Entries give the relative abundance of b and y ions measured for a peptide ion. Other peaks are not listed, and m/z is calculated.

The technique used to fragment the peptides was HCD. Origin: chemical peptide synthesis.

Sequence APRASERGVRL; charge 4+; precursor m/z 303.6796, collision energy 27
m/z 132.102 (I 1) [y1]; m/z 288.203 (I 1) [y2]; m/z 300.701 (I 2) [y5++]; m/z 325.198 (I 1) [b3]; m/z 348.540 (I 6) [y9+++]; m/z 365.222 (I 1) [y6++];
m/z 380.891 (I 100) [y10+++]; m/z 387.271 (I 1) [y3]; m/z 408.738 (I 2) [y7++]; m/z 444.257 (I 3) [y8++]; m/z 444.293 (I 2) [y4]; m/z 483.267 (I 1) [b5]

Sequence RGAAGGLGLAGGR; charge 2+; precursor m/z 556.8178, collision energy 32
m/z 175.119 (I 54) [y1]; m/z 320.680 (I 7) [b8++]; m/z 356.204 (I 10) [b4]; m/z 360.199 (I 8) [y4]; m/z 377.222 (I 22) [b9++]; m/z 412.741 (I 12) [b10++];
m/z 470.247 (I 8) [b6]; m/z 530.305 (I 14) [y6]; m/z 583.331 (I 11) [b7]; m/z 640.353 (I 36) [b8]; m/z 753.437 (I 44) [b9]; m/z 757.432 (I 18) [y9];
m/z 824.474 (I 52) [b10]; m/z 828.469 (I 19) [y10]; m/z 881.495 (I 27) [b11]; m/z 938.517 (I 37) [b12]; m/z 956.527 (I 100) [y12]

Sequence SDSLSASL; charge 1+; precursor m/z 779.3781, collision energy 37
m/z 132.102 (I 7) [y1]; m/z 203.066 (I 87) [b2]; m/z 219.134 (I 45) [y2]; m/z 290.098 (I 100) [b3]; m/z 403.182 (I 5) [b4]; m/z 490.214 (I 6) [b5];
m/z 561.251 (I 1) [b6]

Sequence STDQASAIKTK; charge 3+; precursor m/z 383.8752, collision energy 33
m/z 147.113 (I 50) [y1]; m/z 189.087 (I 61) [b2]; m/z 245.173 (I 7) [y4++]; m/z 248.160 (I 87) [y2]; m/z 280.692 (I 7) [y5++]; m/z 304.114 (I 3) [b3];
m/z 324.208 (I 16) [y6++]; m/z 359.727 (I 5) [y7++]; m/z 376.255 (I 100) [y3]; m/z 432.173 (I 8) [b4]; m/z 481.269 (I 9) [y9++]; m/z 489.340 (I 59) [y4];
m/z 560.377 (I 56) [y5]; m/z 647.409 (I 98) [y6]; m/z 718.446 (I 95) [y7]; m/z 846.504 (I 5) [y8]

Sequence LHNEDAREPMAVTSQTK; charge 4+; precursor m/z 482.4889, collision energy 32
m/z 147.113 (I 6) [y1]; m/z 232.129 (I 1) [y4++]; m/z 248.160 (I 18) [y2]; m/z 251.150 (I 54) [b2]; m/z 282.653 (I 6) [y5++]; m/z 322.486 (I 1) [b8+++];
m/z 332.187 (I 2) [y6++]; m/z 354.837 (I 1) [b9+++]; m/z 365.193 (I 5) [b3]; m/z 376.219 (I 6) [y3]; m/z 418.704 (I 3) [b7++]; m/z 463.251 (I 35) [y4];
m/z 483.225 (I 47) [b8++]; m/z 488.902 (I 1) [b13+++]; m/z 494.236 (I 3) [b4]; m/z 531.752 (I 48) [b9++]; m/z 564.299 (I 100) [y5]; m/z 594.281 (I 1) [b16+++];
m/z 597.272 (I 56) [b10++]; m/z 609.263 (I 8) [b5]; m/z 632.791 (I 52) [b11++]; m/z 659.843 (I 1) [y12++]; m/z 663.367 (I 16) [y6]; m/z 680.300 (I 1) [b6];
m/z 682.325 (I 3) [b12++]; m/z 734.404 (I 10) [y7]; m/z 836.401 (I 1) [b7]; m/z 965.444 (I 4) [b8]; m/z 1193.537 (I 1) [b10]; m/z 1264.574 (I 1) [b11]

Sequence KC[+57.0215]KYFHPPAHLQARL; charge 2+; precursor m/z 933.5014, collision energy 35
m/z 289.133 (I 12) [b2]; m/z 417.228 (I 5) [b3]; m/z 487.299 (I 4) [y4]; m/z 501.796 (I 11) [y9++]; m/z 580.291 (I 3) [b4]; m/z 600.383 (I 4) [y5];
m/z 727.360 (I 6) [b5]; m/z 754.385 (I 3) [b12++]; m/z 864.419 (I 23) [b6]; m/z 869.454 (I 8) [y14++]; m/z 905.532 (I 11) [y8]; m/z 1002.584 (I 100) [y9];
m/z 1139.643 (I 16) [y10]; m/z 1286.712 (I 8) [y11]

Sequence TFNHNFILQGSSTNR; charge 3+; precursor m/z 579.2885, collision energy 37
m/z 175.119 (I 19) [y1]; m/z 249.123 (I 3) [b2]; m/z 289.162 (I 5) [y2]; m/z 307.638 (I 2) [b5++]; m/z 363.166 (I 2) [b3]; m/z 381.172 (I 6) [b6++];
m/z 390.210 (I 11) [y3]; m/z 477.242 (I 20) [y4]; m/z 500.225 (I 7) [b4]; m/z 564.274 (I 21) [y5]; m/z 614.268 (I 31) [b5]; m/z 621.295 (I 100) [y6];
m/z 724.352 (I 2) [b13++]; m/z 749.354 (I 52) [y7]; m/z 761.337 (I 61) [b6]; m/z 862.438 (I 26) [y8]; m/z 874.421 (I 25) [b7]; m/z 975.522 (I 2) [y9];
m/z 987.505 (I 4) [b8]

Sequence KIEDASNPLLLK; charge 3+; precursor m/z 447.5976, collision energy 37
m/z 147.113 (I 75) [y1]; m/z 187.144 (I 5) [y3++]; m/z 242.186 (I 20) [b2]; m/z 243.632 (I 2) [b4++]; m/z 260.197 (I 63) [y2]; m/z 292.213 (I 40) [y5++];
m/z 371.229 (I 33) [b3]; m/z 373.281 (I 59) [y3]; m/z 486.256 (I 74) [b4]; m/z 486.365 (I 37) [y4]; m/z 557.293 (I 32) [b5]; m/z 583.418 (I 100) [y5];
m/z 597.840 (I 1) [b11++]; m/z 606.845 (I 2) [y11++]; m/z 644.325 (I 12) [b6]; m/z 697.461 (I 7) [y6]; m/z 758.368 (I 17) [b7]

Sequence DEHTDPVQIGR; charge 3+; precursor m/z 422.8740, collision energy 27
m/z 173.116 (I 2) [y3++]; m/z 175.119 (I 7) [y1]; m/z 232.140 (I 17) [y2]; m/z 237.145 (I 2) [y4++]; m/z 245.077 (I 1) [b2]; m/z 299.609 (I 4) [b5++];
m/z 335.206 (I 1) [y6++]; m/z 345.224 (I 39) [y3]; m/z 348.135 (I 11) [b6++]; m/z 382.136 (I 4) [b3]; m/z 392.719 (I 1) [y7++]; m/z 397.669 (I 2) [b7++];
m/z 461.699 (I 1) [b8++]; m/z 473.283 (I 100) [y4]; m/z 483.183 (I 4) [b4]; m/z 511.773 (I 1) [y9++]; m/z 572.352 (I 3) [y5]; m/z 598.210 (I 51) [b5];
m/z 669.404 (I 1) [y6]; m/z 695.263 (I 44) [b6]; m/z 784.431 (I 1) [y7]; m/z 794.332 (I 11) [b7]; m/z 922.390 (I 2) [b8]

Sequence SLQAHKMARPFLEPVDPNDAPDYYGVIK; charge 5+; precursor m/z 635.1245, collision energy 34
m/z 147.113 (I 14) [y1]; m/z 201.123 (I 11) [b2]; m/z 260.197 (I 10) [y2]; m/z 329.182 (I 7) [b3]; m/z 359.265 (I 3) [y3]; m/z 374.206 (I 1) [b10+++];
m/z 400.219 (I 4) [b4]; m/z 416.287 (I 11) [y4]; m/z 423.229 (I 1) [b11+++]; m/z 460.924 (I 3) [b12+++]; m/z 477.750 (I 47) [y8++]; m/z 503.938 (I 12) [b13+++];
m/z 512.279 (I 3) [b9++]; m/z 513.269 (I 2) [y9++]; m/z 536.289 (I 14) [b14+++]; m/z 537.278 (I 7) [b5]; m/z 569.312 (I 3) [b15+++]; m/z 579.350 (I 8) [y5];
m/z 607.654 (I 5) [b16+++]; m/z 634.340 (I 8) [b11++]; m/z 665.373 (I 5) [b6]; m/z 690.882 (I 12) [b12++]; m/z 716.362 (I 4) [b19+++]; m/z 742.413 (I 18) [y6];
m/z 755.403 (I 100) [b13++]; m/z 803.930 (I 8) [b14++]; m/z 853.464 (I 16) [b15++]; m/z 857.440 (I 18) [y7]; m/z 867.451 (I 2) [b8]; m/z 910.977 (I 44) [b16++];
m/z 954.493 (I 46) [y8]; m/z 1023.552 (I 2) [b9]; m/z 1025.530 (I 5) [y9]; m/z 1074.039 (I 2) [b19++]; m/z 1140.557 (I 2) [y10]

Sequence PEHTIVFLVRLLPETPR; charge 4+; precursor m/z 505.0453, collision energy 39
m/z 175.119 (I 14) [y1]; m/z 227.103 (I 7) [b2]; m/z 233.108 (I 5) [b4++]; m/z 272.172 (I 15) [y2]; m/z 289.650 (I 7) [b5++]; m/z 300.161 (I 11) [y5++];
m/z 364.162 (I 21) [b3]; m/z 373.219 (I 23) [y3]; m/z 465.209 (I 33) [b4]; m/z 491.296 (I 3) [y8++]; m/z 502.262 (I 13) [y4]; m/z 540.830 (I 32) [y9++];
m/z 578.293 (I 17) [b5]; m/z 596.846 (I 9) [b10++]; m/z 597.372 (I 63) [y10++]; m/z 599.315 (I 44) [y5]; m/z 653.388 (I 6) [b11++]; m/z 670.906 (I 100) [y11++];
m/z 677.362 (I 10) [b6]; m/z 712.399 (I 7) [y6]; m/z 720.440 (I 55) [y12++]; m/z 825.483 (I 9) [y7]

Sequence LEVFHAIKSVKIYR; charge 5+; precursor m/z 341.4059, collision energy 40
m/z 175.119 (I 93) [y1]; m/z 243.134 (I 10) [b2]; m/z 290.184 (I 9) [y4++]; m/z 338.182 (I 99) [y2]; m/z 339.719 (I 2) [y5++]; m/z 383.235 (I 5) [y6++];
m/z 405.584 (I 7) [y10+++]; m/z 447.282 (I 9) [y7++]; m/z 451.266 (I 100) [y3]; m/z 503.824 (I 2) [y8++]; m/z 539.343 (I 3) [y9++]; m/z 579.361 (I 62) [y4];
m/z 678.430 (I 17) [y5]; m/z 765.462 (I 41) [y6]; m/z 893.557 (I 15) [y7]; m/z 1006.641 (I 4) [y8]; m/z 1077.678 (I 4) [y9]